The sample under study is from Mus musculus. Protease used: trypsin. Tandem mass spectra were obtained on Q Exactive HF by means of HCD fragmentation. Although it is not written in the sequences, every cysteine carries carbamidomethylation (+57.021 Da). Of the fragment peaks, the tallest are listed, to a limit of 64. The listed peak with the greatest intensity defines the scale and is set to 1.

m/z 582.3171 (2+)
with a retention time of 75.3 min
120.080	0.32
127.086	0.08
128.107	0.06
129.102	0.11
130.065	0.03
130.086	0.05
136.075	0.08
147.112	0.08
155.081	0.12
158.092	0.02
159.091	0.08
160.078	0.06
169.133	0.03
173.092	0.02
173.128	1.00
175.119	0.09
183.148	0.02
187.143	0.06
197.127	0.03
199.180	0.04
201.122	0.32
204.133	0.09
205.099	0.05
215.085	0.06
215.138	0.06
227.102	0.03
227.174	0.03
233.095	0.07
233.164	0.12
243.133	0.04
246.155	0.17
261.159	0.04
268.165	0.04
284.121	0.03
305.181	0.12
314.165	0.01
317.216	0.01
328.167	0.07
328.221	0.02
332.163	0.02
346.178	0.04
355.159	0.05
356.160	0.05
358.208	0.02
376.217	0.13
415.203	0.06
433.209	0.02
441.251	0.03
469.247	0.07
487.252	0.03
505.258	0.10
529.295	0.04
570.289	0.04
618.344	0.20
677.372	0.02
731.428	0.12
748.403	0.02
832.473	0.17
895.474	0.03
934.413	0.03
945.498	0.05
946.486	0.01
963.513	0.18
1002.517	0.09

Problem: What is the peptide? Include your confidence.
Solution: SIMTILEATGK (99%)

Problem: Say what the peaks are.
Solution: 129.102 = y1-H2O; 130.086 = y1-NH3; 147.112 = y1; 155.081 = internal AT-H2O; 173.092 = internal AT; 173.128 = a2; 187.143 = internal TI-CO; 197.127 = internal TI-H2O; 199.180 = internal IL-CO; 201.122 = b2; 204.133 = y2; 205.099 = internal MT-CO; 215.085 = internal MT-H2O; 215.138 = internal TI; 227.174 = internal IL; 233.095 = internal MT; 243.133 = internal LE; 305.181 = y3; 328.167 = internal IMT-H2O; 328.221 = internal TIL; 332.163 = b3; 346.178 = internal IMT; 358.208 = y4-H2O; 376.217 = y4; 415.203 = b4-H2O; 433.209 = b4; 487.252 = y5-H2O; 505.258 = y5; 618.344 = y6; 731.428 = y7; 832.473 = y8; 945.498 = y9-H2O; 946.486 = y9-NH3; 963.513 = y9

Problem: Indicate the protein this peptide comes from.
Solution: Symplekin (Sympk, Q80X82), residues 1093 to 1103.

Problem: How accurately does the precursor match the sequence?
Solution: Theoretical m/z = 582.3207, thus error = -6.1 ppm.

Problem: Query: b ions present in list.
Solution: b2, b3 and b4.